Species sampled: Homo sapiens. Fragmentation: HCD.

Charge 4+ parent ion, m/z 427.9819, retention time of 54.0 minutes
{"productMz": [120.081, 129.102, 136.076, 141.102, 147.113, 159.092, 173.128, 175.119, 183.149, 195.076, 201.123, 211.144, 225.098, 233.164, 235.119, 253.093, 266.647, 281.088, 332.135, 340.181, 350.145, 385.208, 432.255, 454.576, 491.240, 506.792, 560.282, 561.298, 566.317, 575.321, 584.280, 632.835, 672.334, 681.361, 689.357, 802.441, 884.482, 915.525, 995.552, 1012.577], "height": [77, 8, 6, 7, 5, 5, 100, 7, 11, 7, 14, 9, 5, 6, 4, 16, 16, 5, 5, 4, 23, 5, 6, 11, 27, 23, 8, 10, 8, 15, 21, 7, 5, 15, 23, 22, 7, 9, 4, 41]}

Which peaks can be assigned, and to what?
- y1 +K, 147.113
- y3 +RE, 432.255
- y4 +E, 561.298
- y5 +Q, 689.357
- y6 +L, 802.441
- y7 +L, 915.525
- y8 +P, 1012.577
- y8^2, 506.792
- y9^2 +H, 575.321
- y10^2 +D, 632.835
- y11^2 +P, 681.361
- y11^3, 454.576
- b2 +SL, 201.123
- y1-H2O, 129.102
- y5-NH3, 672.334
- y8-NH3, 995.552
- y9-H2O^2, 566.317
- a2, 173.128
- PL-CO internal, 183.149
- PL internal, 211.144
- DH-CO internal, 225.098
- HP internal, 235.119
- DH internal, 253.093
- PDH internal, 350.145
- PDHPL internal, 560.282
- imm(F), 120.081

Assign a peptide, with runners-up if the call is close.
SLFPDHPLLQEREK
Match confidence: almost certain
Other possibilities: n/a

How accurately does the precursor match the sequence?
Using the theoretical m/z of 427.9809, one obtains an error of +2.4 ppm.

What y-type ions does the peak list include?
y1, y3, y4, y5, y6, y7, y8, y9, y10 and y11.

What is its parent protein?
6-phosphogluconolactonase (PGLS, O95336), residues 157 to 170.